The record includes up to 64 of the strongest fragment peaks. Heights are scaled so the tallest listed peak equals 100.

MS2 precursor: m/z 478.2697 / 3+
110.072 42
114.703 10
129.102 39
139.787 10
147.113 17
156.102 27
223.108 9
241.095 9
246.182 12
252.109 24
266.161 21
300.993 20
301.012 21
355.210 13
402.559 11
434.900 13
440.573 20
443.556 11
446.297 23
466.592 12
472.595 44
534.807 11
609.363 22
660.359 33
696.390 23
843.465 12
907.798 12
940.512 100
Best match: LNHKPFSYK(lac)VK (90%)
PTMs: lactylation on K9; Molecular formula: C68H105N17O17; Share of listed intensity explained: 73%; Backbone bonds with an ion: 10 of 10; Stretches of unproven order: none
What each peak is:
110.072: immonium H
129.102: y1-H2O
147.113: y1
246.182: y2
252.109: int NH
266.161: int HK
402.559: y9 3+
440.573: y10 3+
446.297: y3
472.595: p-NH3 3+
534.807: y8 2+
609.363: y4
660.359: y10 2+
696.390: y5
843.465: y6
940.512: y7

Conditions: Taxon: Frankliniella sp. BIOUG14947-G11. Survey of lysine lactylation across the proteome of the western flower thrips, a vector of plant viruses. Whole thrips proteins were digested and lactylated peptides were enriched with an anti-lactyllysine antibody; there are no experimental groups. The peptides come from proteins digested with trypsin. Mass spectrometer: Q Exactive HF. Fragmentation method: HCD.